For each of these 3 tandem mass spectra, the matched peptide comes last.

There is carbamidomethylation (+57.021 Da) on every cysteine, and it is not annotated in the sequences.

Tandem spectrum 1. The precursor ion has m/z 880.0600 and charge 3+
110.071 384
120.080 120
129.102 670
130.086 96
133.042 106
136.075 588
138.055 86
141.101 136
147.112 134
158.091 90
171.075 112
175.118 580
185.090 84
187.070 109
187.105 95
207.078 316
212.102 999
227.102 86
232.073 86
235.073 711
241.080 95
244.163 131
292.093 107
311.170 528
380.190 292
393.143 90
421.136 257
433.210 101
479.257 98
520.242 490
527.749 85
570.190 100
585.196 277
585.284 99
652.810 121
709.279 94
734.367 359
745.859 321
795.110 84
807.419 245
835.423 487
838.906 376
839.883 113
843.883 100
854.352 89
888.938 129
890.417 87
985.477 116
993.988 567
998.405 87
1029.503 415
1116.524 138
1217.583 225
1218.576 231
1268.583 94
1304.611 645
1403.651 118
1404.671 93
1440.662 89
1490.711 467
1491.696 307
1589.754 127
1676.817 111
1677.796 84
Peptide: M[+15.9949]SGECAPNVSVSVSTSHTTISGGGSRG, 90%
Modified residues: oxidation on M1
Matched intensity: 43%
Bond coverage: 11 of 26
Protein match: Keratin, type II cytoskeletal 1 (KRT1, P04264)
Fragment ions: Imm-H 110.071, Imm-C(cam) 133.042, b2-CH4SO 171.075, a2 207.078, b2 235.073, b3 292.093, int. PNV 311.170, a4 393.143, b4 421.136, y5 433.210, y14(2+) 652.810, y16(2+) 745.859, y18(2+) 838.906, y21-NH3(2+) 985.477, y21(2+) 993.988, y11 1029.503, y12 1116.524, y13 1217.583, y13 13C 1218.576, y14 1304.611, y16 1490.711, y18 1676.817

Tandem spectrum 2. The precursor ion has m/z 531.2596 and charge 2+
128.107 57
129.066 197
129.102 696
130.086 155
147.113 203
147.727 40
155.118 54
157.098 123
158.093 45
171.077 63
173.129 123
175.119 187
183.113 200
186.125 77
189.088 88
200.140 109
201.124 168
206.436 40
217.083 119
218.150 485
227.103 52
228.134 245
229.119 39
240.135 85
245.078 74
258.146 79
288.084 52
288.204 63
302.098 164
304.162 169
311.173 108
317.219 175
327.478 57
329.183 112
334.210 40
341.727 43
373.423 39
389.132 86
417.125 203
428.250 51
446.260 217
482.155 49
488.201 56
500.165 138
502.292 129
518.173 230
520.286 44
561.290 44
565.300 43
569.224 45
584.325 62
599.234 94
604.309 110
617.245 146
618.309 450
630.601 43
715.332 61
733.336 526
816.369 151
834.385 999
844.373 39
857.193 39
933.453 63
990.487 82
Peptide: AGVTDGN[+0.9840]EVAK, 99%
Modified residues: deamidation on N7
Matched intensity: 72%
Bond coverage: 10 of 10
Protein match: Adenosine 5'-monophosphoramidase HINT2 (HINT2, Q9BX68)
Fragment ions: b2 129.066, y1-H2O 129.102, y1-NH3 130.086, y1 147.113, int. GV 157.098, int. TD-CO 189.088, a3 200.140, y2-NH3 201.124, int. TD 217.083, y2 218.150, b3 228.134, int. EV 229.119, int. GVT-H2O 240.135, int. N[+0.9840]E 245.078, int. GVT 258.146, int. DGN[+0.9840] 288.084, int. GN[+0.9840]E 302.098, b4-H2O 311.173, y3 317.219, b4 329.183, int. TDGN[+0.9840] 389.132, int. DGN[+0.9840]E 417.125, y4-H2O 428.250, y4 446.260, y5 561.290, b7-NH3 599.234, y6 618.309, y7-H2O 715.332, y7 733.336, y8-H2O 816.369, y8 834.385, b9 844.373, y9 933.453, y10 990.487

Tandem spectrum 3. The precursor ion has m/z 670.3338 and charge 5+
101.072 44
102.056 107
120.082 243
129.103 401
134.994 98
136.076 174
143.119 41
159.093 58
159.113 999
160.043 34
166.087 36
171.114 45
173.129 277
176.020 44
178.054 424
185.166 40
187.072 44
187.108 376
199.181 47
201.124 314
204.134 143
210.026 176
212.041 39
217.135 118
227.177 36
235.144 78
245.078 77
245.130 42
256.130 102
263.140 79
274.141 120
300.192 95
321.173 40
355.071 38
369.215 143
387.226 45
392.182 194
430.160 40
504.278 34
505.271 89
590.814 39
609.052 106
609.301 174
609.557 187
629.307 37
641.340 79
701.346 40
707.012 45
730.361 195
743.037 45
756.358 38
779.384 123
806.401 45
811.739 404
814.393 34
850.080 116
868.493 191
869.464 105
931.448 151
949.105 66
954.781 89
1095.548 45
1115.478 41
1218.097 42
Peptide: SVSLVADENPFAQGALKSEDCFILDHGKDGK, 90%
Modified residues: only the fixed ones
Matched intensity: 64%
Bond coverage: 13 of 30
Protein match: Gelsolin (GSN, P06396)
Fragment ions: Imm-Q 101.072, Imm-E 102.056, Imm-F 120.082, y1-H2O 129.103, int. VA-CO 143.119, a2 159.113, int. VA 171.114, int. SL-CO 173.129, int. AD 187.072, b2 187.108, int. IL-CO 199.181, int. SL 201.124, y2 204.134, int. PF-CO 217.135, int. IL 227.177, int. DE 245.078, int. PF 245.130, b3-H2O 256.130, b3 274.141, int. VSL 300.192, y6(2+) 321.173, b4-H2O 369.215, b4 387.226, int. ADEN 430.160, y5 504.278, y6 641.340, y20(3+) 730.361, y7 756.358, y21(3+) 779.384, y22(3+) 811.739, y8 869.464, y16(2+) 931.448, y26(3+) 954.781

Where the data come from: Organism: Homo sapiens. These are HCD spectra.